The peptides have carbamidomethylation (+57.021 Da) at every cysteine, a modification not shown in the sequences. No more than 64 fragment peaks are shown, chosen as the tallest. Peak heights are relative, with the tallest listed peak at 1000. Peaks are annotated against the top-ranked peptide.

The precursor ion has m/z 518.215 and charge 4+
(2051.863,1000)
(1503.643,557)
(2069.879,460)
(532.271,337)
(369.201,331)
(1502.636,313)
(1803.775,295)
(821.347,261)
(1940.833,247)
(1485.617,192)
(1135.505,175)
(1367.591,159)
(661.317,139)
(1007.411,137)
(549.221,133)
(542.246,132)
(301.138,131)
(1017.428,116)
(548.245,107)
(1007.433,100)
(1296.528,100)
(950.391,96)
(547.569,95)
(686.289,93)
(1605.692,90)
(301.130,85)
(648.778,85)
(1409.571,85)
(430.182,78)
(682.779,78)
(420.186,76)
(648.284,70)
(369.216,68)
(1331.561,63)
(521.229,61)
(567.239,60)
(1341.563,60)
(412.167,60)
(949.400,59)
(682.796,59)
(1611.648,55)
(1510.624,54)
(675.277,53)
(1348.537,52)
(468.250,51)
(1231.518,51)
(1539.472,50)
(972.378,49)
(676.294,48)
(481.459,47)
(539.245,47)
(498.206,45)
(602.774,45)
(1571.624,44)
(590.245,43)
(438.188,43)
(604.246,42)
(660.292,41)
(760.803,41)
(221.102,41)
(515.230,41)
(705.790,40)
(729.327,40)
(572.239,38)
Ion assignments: [(369.201, "y3"), (412.167, "b3-H2O"), (430.182, "b3"), (532.271, "y4"), (539.245, "a4"), (547.569, "y13 3+"), (549.221, "b4-H2O"), (567.239, "b4"), (648.284, "y10 2+"), (661.317, "y5"), (675.277, "y11-NH3 2+"), (686.289, "b5-H2O"), (760.803, "b12-H2O 2+"), (821.347, "y6"), (950.391, "y7"), (1007.411, "y8"), (1135.505, "y9"), (1231.518, "b10-H2O"), (1409.571, "b11"), (1485.617, "y12-H2O"), (1503.643, "y12"), (1803.775, "y14"), (1940.833, "y15"), (2069.879, "precursor")]
Potential peptides:
1. EHYHHACKGECEYHGR (prob. 99%)
Chemical formula: C86H120N30O27S2
Theoretical neutral mass: 2068.8381 Da
Explained intensity: 52%
Backbone bonds with an ion: 12 of 15
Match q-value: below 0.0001
Stretches of unproven order: H5-A6, H14-R16

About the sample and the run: This sample is of Arabidopsis thaliana origin. The sample: material: seedlings; time: 10 days; extract: anti-GFP immunoprecipitation. The peptides result from digestion with trypsin. The instrument was timsTOF Pro, and the fragmentation method was CID.